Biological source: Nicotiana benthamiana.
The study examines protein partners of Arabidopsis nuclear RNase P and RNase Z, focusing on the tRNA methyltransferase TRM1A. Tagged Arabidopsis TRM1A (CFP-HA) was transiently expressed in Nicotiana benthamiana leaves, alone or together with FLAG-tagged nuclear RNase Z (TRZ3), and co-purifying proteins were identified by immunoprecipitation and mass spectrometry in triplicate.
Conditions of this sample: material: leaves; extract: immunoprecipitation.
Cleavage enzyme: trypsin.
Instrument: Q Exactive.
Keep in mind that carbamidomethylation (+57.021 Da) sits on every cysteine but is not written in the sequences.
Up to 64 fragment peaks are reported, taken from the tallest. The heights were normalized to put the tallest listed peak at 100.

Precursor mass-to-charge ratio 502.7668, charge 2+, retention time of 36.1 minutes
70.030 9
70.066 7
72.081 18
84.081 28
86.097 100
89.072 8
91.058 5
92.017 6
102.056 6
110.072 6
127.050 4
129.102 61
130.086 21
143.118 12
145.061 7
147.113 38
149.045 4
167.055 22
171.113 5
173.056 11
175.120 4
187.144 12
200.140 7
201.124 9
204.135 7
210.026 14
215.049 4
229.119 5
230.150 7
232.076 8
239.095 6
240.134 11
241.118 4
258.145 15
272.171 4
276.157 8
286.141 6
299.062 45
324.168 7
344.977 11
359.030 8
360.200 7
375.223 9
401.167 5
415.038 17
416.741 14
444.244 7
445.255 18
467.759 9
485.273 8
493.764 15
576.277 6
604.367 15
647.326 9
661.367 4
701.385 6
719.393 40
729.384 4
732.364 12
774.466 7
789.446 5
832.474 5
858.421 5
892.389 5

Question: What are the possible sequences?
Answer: N[Deamidated]GLDTKVEK (firm)

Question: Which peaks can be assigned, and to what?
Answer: imm V 72.081, imm K-NH3 84.081, imm L/I 86.097, imm E 102.056, y1-H2O 129.102, y1-NH3 130.086, internal GL-CO 143.118, a2 145.061, y1 147.113, internal GL 171.113, b2 173.056, internal LD-CO 201.124, internal LD 229.119, internal TK 230.150, a3 258.145, y2 276.157, b3 286.141, y6^2 360.200, y3 375.223, b4 401.167, y7^2 416.741, internal DTKV 444.244, y8^2 445.255, p-H2O^2 493.764, y5 604.367, y6-H2O 701.385, y6 719.393, b7 729.384, y7 832.474, b8 858.421

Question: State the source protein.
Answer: 40S ribosomal protein S24 (LOC104237075, A0A1U7XRC3, Nicotiana sylvestris), residues 96 to 104; number of other genes with the same peptide: 2.